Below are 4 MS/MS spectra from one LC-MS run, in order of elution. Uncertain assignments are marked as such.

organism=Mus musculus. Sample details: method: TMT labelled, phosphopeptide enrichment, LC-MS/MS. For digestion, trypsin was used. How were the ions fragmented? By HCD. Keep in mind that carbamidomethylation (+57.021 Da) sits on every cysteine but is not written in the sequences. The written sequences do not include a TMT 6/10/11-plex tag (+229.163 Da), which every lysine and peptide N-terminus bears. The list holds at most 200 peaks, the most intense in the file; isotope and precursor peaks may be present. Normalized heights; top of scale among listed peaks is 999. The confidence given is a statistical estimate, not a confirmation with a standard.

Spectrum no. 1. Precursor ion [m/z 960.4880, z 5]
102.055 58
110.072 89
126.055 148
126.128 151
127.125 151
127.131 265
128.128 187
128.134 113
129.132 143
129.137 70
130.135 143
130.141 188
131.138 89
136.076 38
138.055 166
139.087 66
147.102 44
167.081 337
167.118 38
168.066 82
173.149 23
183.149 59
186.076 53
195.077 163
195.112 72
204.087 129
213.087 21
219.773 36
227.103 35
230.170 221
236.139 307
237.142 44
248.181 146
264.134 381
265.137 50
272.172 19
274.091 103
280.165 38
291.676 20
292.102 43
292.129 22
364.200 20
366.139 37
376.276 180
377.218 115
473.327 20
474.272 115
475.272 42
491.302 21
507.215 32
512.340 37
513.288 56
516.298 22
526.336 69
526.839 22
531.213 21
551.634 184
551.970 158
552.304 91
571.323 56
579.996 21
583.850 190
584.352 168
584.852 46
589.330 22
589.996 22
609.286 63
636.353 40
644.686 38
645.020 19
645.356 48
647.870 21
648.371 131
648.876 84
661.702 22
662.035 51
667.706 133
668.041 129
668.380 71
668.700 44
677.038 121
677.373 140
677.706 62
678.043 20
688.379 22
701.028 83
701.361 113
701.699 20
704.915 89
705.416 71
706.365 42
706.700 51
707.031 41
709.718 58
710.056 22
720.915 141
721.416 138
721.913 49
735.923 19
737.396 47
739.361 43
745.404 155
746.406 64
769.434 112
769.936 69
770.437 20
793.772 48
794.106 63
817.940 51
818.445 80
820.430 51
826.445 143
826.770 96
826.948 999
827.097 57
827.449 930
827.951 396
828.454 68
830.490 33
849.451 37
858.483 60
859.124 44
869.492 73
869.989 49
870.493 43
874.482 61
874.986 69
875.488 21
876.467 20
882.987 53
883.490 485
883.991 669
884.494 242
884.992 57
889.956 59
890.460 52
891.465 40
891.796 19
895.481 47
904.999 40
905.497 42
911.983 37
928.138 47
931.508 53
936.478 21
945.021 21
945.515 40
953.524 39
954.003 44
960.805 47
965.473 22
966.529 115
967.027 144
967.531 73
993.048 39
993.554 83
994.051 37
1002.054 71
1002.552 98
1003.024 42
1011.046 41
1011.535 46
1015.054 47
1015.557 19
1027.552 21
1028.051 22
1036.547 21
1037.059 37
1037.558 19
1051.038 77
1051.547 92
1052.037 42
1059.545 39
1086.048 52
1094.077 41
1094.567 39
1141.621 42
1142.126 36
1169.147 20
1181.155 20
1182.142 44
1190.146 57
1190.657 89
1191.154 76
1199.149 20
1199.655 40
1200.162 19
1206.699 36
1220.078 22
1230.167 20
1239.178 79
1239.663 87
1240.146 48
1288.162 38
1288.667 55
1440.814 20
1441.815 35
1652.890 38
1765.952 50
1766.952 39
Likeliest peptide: VKEVHDELEDLPS[Phospho]PPPPLS[Phospho]PPPTTS[Phospho]PHKQTEDK
Assignment confidence: likely
Could also be: VKEVHDELEDLPS[Phospho]PPPPLS[Phospho]PPPT[Phospho]TSPHKQTEDK [unlikely]; VKEVHDELEDLPS[Phospho]PPPPLS[Phospho]PPPTT[Phospho]SPHKQTEDK [unlikely]
The peaks do not settle the modification site.
Source protein: Gephyrin (Gphn, Q8BUV3) | Taxon: Mus musculus
What each peak is (best match):
* 826.95 = b10++
* 827.45 = b10++ iso1
* 883.99 = b11++ iso1
* 883.49 = b11++
* 827.95 = b10++ iso2
* 127.13 = tag reporter
* 884.49 = b11++ iso2
* 230.17 = tag ion
* 583.85 = b6++
* 130.14 = tag reporter
* 128.13 = tag reporter
* 551.63 = b10+++
* 376.28 = y1+
* 584.35 = b6++ iso1
* 551.97 = b10+++ iso1
* 126.13 = tag reporter
* 127.13 = tag reporter
* 967.03 = b13-H3PO4++ iso1
* 130.14 = tag reporter
* 129.13 = tag reporter
* 720.92 = y8++
* 721.42 = y8++ iso1
* 648.37 = b7++
* 966.53 = b13-H3PO4++
* 474.27 = y2-NH3+
* 128.13 = tag reporter
* 701.36 = y14+++ iso1
* 769.43 = b9++
* 1002.55 = y14-H3PO4++ iso1
* 1051.55 = y14++ iso1
* 552.30 = b10+++ iso2
* 110.07 = imm. H
* 131.14 = tag reporter
* 704.92 = b8++
* 648.88 = b7++ iso1
* 701.03 = y14+++
* 818.45 = b10-H2O++ iso1
* 1051.04 = y14++
* 967.53 = b13-H3PO4++ iso2
* 705.42 = b8++ iso1
* 1002.05 = y14-H3PO4++
* 129.14 = tag reporter
* 526.34 = b5++
* 874.99 = b11-H2O++ iso1
* 769.94 = b9++ iso1
* 828.45 = b10++ iso3
* 874.48 = b11-H2O++
* 102.06 = imm. E
* 884.99 = b11++ iso3
* 513.29 = b9+++
* 817.94 = b10-H2O++
* 721.91 = y8++ iso2
* 1015.05 = b14-H3PO4++
* 584.85 = b6++ iso2
* 475.27 = y2-NH3+ iso1
* 905.50 = y12-H3PO4++ iso1
* 905.00 = y12-H3PO4++
* 953.52 = y13-H3PO4++
* 1652.89 = b10+
* 849.45 = y5+
* 1206.70 = y6+
* 1441.82 = y8+ iso1
* 589.33 = b11+++
* 526.84 = b5++ iso1
* 875.49 = b11-H2O++ iso2
* 491.30 = y2+
* 1440.81 = y8+
* 770.44 = b9++ iso2
* 701.70 = y14+++ iso2
* 1015.56 = b14-H3PO4++ iso1

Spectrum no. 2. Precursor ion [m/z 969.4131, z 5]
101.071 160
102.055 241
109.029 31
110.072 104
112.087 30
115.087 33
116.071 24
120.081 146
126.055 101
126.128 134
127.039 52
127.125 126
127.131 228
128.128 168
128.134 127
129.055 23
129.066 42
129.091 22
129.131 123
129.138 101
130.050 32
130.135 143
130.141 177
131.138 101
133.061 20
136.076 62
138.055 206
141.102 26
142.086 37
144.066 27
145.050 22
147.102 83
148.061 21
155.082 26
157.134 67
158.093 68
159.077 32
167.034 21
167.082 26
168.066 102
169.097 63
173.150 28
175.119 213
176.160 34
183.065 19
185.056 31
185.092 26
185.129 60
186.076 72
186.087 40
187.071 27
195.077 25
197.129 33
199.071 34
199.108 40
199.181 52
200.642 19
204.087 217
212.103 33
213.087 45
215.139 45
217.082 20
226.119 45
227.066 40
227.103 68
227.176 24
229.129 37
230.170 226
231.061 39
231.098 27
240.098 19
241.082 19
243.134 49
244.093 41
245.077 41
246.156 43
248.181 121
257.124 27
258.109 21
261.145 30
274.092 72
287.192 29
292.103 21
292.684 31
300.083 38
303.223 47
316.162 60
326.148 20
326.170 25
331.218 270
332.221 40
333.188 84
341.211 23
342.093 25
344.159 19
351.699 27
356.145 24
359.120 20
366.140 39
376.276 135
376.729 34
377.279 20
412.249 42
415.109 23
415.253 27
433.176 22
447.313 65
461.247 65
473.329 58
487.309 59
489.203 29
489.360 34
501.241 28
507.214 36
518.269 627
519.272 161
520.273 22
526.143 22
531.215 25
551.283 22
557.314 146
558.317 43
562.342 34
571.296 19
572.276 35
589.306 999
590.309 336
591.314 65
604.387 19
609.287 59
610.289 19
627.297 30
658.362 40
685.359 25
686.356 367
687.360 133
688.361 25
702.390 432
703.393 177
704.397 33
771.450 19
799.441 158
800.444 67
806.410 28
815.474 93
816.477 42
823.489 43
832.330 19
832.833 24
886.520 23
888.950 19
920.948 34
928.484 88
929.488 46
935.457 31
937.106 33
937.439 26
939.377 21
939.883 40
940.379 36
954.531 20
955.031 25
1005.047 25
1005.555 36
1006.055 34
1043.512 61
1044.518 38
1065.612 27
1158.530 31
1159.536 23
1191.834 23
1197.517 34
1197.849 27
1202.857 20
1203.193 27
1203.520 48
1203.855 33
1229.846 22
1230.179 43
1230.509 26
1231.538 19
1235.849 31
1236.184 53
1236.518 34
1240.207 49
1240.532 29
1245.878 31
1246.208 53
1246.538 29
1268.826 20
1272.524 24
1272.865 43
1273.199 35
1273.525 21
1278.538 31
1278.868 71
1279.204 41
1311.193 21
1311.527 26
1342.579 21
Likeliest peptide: TPEELEDDS[Phospho]DFEQEDYDVRS[Phospho]RTS[Phospho]VQTEDDQLIAGQSAR
Assignment confidence: unlikely
Could also be: TPEELEDDS[Phospho]DFEQEDYDVRSRTS[Phospho]VQT[Phospho]EDDQLIAGQSAR [unlikely]; TPEELEDDS[Phospho]DFEQEDYDVRS[Phospho]RTSVQT[Phospho]EDDQLIAGQSAR [unlikely]; TPEELEDDS[Phospho]DFEQEDYDVRSRT[Phospho]S[Phospho]VQTEDDQLIAGQSAR [unlikely]
The peaks do not settle the modification site.
What each peak is (best match):
* 589.31 = y6+
* 518.27 = y5+
* 702.39 = y7+
* 686.36 = b4+
* 590.31 = y6+ iso1
* 331.22 = b1+
* 102.06 = imm. E
* 127.13 = tag reporter
* 230.17 = tag ion
* 175.12 = y1+
* 130.14 = tag reporter
* 703.39 = y7+ iso1
* 128.13 = tag reporter
* 519.27 = y5+ iso1
* 101.07 = imm. Q
* 799.44 = b5+
* 557.31 = b3+
* 120.08 = imm. F
* 130.14 = tag reporter
* 126.13 = tag reporter
* 687.36 = b4+ iso1
* 128.13 = tag reporter
* 127.13 = tag reporter
* 129.13 = tag reporter
* 129.14 = tag reporter
* 131.14 = tag reporter
* 815.47 = y8+
* 928.48 = b6+
* 333.19 = y3+
* 227.10 = int(PE)
* 158.09 = y1-NH3+
* 157.13 = int(IA-CO)
* 800.44 = b5+ iso1
* 591.31 = y6+ iso2
* 461.25 = y4+
* 136.08 = imm. Y
* 1043.51 = b7+
* 316.16 = y3-NH3+
* 185.13 = int(IA)
* 199.18 = int(LI-CO)
* 243.13 = int(EL)
* 303.22 = a1+
* 929.49 = b6+ iso1
* 215.14 = int(EL-CO)
* 213.09 = int(TE-H2O)
* 246.16 = y2+
* 558.32 = b3+ iso1
* 816.48 = y8+ iso1
* 129.07 = int(AG)
* 245.08 = int(ED)
* 244.09 = int(DQ)
* 332.22 = b1+ iso1
* 227.07 = int(ED-H2O)
* 186.09 = int(GQ)
* 199.11 = int(PE-CO)
* 658.36 = a4+
* 231.06 = int(DD)
* 1044.52 = b7+ iso1
* 229.13 = y2-NH3+
* 572.28 = y6-NH3+
* 704.40 = y7+ iso2
* 159.08 = int(SA)
* 1158.53 = b8+
* 112.09 = imm. R-NH3
* 501.24 = y5-NH3+
* 351.70 = y7++
* 257.12 = int(AGQ)
* 231.10 = int(TE)
* 685.36 = y7-NH3+
* 688.36 = b4+ iso2
* 356.15 = int(PEE)
* 227.18 = int(LI)
* 1159.54 = b8+ iso1
* 520.27 = y5+ iso2
* 1342.58 = b10-H3PO4+
* 258.11 = int(EQ)
* 217.08 = int(ED-CO)
* 359.12 = int(DDQ)
* 240.10 = int(EQ-H2O)
* 571.30 = y6-H2O+
* 344.16 = int(AGQS)
* 771.45 = a5+

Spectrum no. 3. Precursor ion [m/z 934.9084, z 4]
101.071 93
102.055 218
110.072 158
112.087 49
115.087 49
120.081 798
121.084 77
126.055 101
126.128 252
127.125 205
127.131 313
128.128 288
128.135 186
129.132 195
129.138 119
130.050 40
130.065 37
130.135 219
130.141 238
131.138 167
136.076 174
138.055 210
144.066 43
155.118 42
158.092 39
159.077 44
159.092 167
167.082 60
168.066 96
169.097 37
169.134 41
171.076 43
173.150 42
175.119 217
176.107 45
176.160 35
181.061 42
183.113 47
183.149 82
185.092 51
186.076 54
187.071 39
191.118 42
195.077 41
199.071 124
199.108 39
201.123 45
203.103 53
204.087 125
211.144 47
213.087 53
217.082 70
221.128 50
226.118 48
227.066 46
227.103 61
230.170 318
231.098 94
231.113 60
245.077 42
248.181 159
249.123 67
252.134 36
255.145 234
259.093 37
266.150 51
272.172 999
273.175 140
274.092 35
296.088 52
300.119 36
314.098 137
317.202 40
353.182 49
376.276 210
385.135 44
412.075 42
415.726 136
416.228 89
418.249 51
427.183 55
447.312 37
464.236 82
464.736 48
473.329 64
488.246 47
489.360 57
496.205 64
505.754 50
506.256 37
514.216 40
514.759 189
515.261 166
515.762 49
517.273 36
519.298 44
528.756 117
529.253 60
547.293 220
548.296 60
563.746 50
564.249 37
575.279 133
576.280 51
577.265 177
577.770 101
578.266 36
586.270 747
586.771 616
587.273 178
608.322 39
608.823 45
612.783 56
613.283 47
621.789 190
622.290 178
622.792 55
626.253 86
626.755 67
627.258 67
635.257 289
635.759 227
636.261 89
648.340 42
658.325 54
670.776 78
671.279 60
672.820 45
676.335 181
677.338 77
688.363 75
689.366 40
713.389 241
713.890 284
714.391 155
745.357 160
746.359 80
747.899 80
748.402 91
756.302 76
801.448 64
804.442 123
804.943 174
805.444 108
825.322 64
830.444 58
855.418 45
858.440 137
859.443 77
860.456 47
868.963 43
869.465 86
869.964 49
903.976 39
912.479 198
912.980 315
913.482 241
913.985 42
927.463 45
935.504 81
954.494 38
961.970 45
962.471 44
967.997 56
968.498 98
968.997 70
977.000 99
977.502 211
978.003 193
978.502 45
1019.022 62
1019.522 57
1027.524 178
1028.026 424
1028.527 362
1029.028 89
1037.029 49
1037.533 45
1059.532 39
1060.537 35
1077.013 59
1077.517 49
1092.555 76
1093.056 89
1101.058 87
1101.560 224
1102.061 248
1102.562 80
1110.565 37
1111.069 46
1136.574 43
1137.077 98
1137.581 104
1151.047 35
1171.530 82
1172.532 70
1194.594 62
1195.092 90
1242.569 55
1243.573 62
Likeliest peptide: STEES[Phospho]LS[Phospho]EDAFTESELS[Phospho]PIREELLSSEPR
Assignment confidence: confident
Could also be: nothing close
PTMs: phosphorylation on S5, phosphorylation on S7 and phosphorylation on S17 | Source protein: Oxidation resistance protein 1 (Oxr1, Q4KMM3) | Taxon: Mus musculus
What each peak is:
* 272.17 = y2+
* 120.08 = imm. F
* 1028.03 = y18-H3PO4++ iso1
* 1028.53 = y18-H3PO4++ iso2
* 230.17 = tag ion
* 127.13 = tag reporter
* 128.13 = tag reporter
* 713.89 = y12++ iso1
* 126.13 = tag reporter
* 1102.06 = y19-H3PO4++ iso2
* 713.39 = y12++
* 130.14 = tag reporter
* 255.15 = y2-NH3+
* 1101.56 = y19-H3PO4++ iso1
* 547.29 = b3+
* 130.14 = tag reporter
* 102.06 = imm. E
* 175.12 = y1+
* 977.50 = y17-H3PO4++ iso1
* 127.13 = tag reporter
* 912.48 = y8-H2O+
* 129.13 = tag reporter
* 978.00 = y17-H3PO4++ iso2
* 128.14 = tag reporter
* 676.34 = b4+
* 1027.52 = y18-H3PO4++
* 804.94 = y14-H3PO4++ iso1
* 131.14 = tag reporter
* 745.36 = b5-H3PO4+
* 714.39 = y12++ iso2
* 273.18 = y2+ iso1
* 858.44 = b6-H3PO4+
* 575.28 = y5+
* 804.44 = y14-H3PO4++
* 129.14 = tag reporter
* 805.44 = y14-H3PO4++ iso2
* 1137.58 = y20-H3PO4++ iso2
* 977.00 = y17-H3PO4++
* 1137.08 = y20-H3PO4++ iso1
* 748.40 = y13-H3PO4++ iso1
* 1029.03 = y18-H3PO4++ iso3
* 1101.06 = y19-H3PO4++
* 869.47 = y15-H3PO4++ iso1
* 1102.56 = y19-H3PO4++ iso3
* 747.90 = y13-H3PO4++
* 746.36 = b5-H3PO4+ iso1
* 677.34 = b4+ iso1
* 859.44 = b6-H3PO4+ iso1
* 121.08 = imm. F iso1
* 688.36 = y6+
* 801.45 = y7+
* 825.32 = b5-H2O+
* 548.30 = b3+ iso1
* 658.33 = b4-H2O+
* 418.25 = b2+
* 576.28 = y5+ iso1
* 112.09 = imm. R-NH3
* 869.96 = y15-H3PO4++ iso2
* 488.25 = y4+
* 608.82 = y10++ iso1
* 978.50 = y17-H3PO4++ iso3
* 519.30 = a3+
* 1136.57 = y20-H3PO4++
* 868.96 = y15-H3PO4++
* 412.08 = int(S[Phospho]ED)
* 648.34 = a4+
* 317.20 = b1+
* 689.37 = y6+ iso1
* 158.09 = y1-NH3+
* 1059.53 = y9+
* 608.32 = y10++
* 1060.54 = y9+ iso1

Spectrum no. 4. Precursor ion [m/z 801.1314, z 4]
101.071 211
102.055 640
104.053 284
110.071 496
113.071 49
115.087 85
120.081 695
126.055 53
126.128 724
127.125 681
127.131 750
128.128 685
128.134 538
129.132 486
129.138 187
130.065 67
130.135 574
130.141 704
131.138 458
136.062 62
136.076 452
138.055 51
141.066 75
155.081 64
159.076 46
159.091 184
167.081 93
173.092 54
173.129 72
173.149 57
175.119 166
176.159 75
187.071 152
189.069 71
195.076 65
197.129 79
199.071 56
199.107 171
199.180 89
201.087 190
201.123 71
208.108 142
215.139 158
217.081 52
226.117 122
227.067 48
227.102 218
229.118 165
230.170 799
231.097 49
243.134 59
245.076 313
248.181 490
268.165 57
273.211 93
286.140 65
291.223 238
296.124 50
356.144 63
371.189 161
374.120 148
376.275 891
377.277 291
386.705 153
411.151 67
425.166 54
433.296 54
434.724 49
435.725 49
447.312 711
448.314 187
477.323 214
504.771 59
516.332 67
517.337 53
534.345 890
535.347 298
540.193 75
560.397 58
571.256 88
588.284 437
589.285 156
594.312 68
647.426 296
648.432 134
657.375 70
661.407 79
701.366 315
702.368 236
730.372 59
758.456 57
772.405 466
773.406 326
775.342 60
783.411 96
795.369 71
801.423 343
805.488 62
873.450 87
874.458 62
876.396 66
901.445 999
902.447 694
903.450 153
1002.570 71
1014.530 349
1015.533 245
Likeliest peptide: NEDLAELLN[Deamidated]GMDEELDS[Phospho]PEELGTK isolated at M+1
Assignment confidence: likely
Could also be: NEDLAELLNGMDEELDS[Phospho]PEELGTK isolated at M+2 [unlikely]
Either deamidation, or the instrument picked a heavier isotope.
Source protein: Ankyrin-3 (Ank3, G5E8K5) | Taxon: Mus musculus
What each peak is (best match):
* 901.45 = b6+
* 376.28 = y1+
* 534.35 = y3+
* 230.17 = tag ion
* 127.13 = tag reporter
* 126.13 = tag reporter
* 130.14 = tag reporter
* 902.45 = b6+ iso1
* 128.13 = tag reporter
* 127.13 = tag reporter
* 102.06 = imm. E
* 130.14 = tag reporter
* 128.13 = tag reporter
* 129.13 = tag reporter
* 772.41 = b5+
* 131.14 = tag reporter
* 588.28 = b3+
* 1014.53 = b7+
* 773.41 = b5+ iso1
* 701.37 = b4+
* 535.35 = y3+ iso1
* 647.43 = y4+
* 377.28 = y1+ iso1
* 104.05 = imm. M
* 1015.53 = b7+ iso1
* 702.37 = b4+ iso1
* 477.32 = y2+
* 129.14 = tag reporter
* 589.29 = b3+ iso1
* 903.45 = b6+ iso2
* 374.12 = int(DEE)
* 648.43 = y4+ iso1
* 571.26 = b3-NH3+
* 873.45 = a6+
* 1002.57 = y7+
* 516.33 = y3-H2O+
* 286.14 = int(LN[Deamidated]G)
* 356.14 = int(PEE)
* 874.46 = a6+ iso1
* 758.46 = y5-H2O+
* 517.34 = y3-H2O+ iso1